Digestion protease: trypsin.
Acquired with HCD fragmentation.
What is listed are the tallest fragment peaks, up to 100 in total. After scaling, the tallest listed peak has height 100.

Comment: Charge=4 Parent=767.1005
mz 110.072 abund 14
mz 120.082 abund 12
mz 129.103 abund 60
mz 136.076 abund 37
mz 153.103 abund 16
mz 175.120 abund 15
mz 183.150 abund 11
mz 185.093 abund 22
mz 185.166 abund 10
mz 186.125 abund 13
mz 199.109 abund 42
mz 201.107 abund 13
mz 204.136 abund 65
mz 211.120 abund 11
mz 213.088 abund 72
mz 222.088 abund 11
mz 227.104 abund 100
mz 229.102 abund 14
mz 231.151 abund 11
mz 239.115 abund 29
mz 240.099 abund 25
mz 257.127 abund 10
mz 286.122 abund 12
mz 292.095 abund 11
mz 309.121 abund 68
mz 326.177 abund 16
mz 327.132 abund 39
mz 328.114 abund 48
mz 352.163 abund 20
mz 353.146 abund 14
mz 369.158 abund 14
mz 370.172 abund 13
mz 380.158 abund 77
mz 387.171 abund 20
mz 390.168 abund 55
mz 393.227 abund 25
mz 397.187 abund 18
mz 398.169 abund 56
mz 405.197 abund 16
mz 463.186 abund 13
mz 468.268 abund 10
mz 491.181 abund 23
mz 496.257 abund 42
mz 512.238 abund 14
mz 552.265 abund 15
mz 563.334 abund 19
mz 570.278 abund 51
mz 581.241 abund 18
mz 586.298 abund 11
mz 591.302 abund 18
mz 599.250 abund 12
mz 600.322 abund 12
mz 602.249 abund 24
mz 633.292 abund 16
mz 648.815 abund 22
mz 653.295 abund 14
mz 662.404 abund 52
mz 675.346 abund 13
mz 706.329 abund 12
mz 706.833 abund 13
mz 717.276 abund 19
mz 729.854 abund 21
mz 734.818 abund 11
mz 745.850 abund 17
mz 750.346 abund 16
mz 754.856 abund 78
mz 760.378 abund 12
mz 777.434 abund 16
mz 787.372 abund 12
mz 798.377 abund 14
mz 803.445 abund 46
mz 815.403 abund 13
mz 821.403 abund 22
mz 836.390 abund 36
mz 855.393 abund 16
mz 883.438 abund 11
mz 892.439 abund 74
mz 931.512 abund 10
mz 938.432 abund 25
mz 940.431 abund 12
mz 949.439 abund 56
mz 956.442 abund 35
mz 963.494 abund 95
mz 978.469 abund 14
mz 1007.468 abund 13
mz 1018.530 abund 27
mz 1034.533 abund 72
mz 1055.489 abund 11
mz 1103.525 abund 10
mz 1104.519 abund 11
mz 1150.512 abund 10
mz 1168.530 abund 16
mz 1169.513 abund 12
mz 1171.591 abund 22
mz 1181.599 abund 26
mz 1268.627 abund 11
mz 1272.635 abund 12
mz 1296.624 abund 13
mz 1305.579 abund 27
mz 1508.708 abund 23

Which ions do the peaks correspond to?
ion	m/z
y2 +GK	204.136
y8	803.445
y10 +SQ	1018.530
y11 +Y	1181.599
y11^2	591.302
y12 +D	1296.624
y12^2	648.815
y13^2 +D	706.329
y14 +P	1508.708
y14^2	754.856
y15^2 +Y	836.390
y17^2 +PE	949.439
y19^2 +PD	1055.489
b4	570.278
b6 +PM	798.377
b7 +G	855.393
b8 +T	956.442
b10 +PD	1168.530
b11^2 +P	633.292
y1-18	129.103
y2-18	186.125
y14-18^2	745.850
y17-18^2	940.431
b3-18	405.197
b4-18	552.265
b8-18	938.432
b10-18	1150.512
int. PMG	286.122
int. PDD	328.114
int. PMGT	387.171
int. PEY	390.168
int. YPDD	491.181
int. PMGTPD	599.250
int. PDPEY	602.249
int. PEYPDD	717.276
Imm-F	120.082
Imm-Y	136.076
y13^2 isotope	706.833

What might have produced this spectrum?
1. KYMFPMGTPDPEYPDDYSQGGTRLDGK (firm)
Another precursor seems to contribute: QQSAVPLDGETHAGEDVAVFAR (3+), giving y1 175.120, b2 257.127, y3 393.227, y5 563.334, y6 662.404, y7 777.434, y9 963.494, y10 1034.533, y11 1171.591, y12 1272.635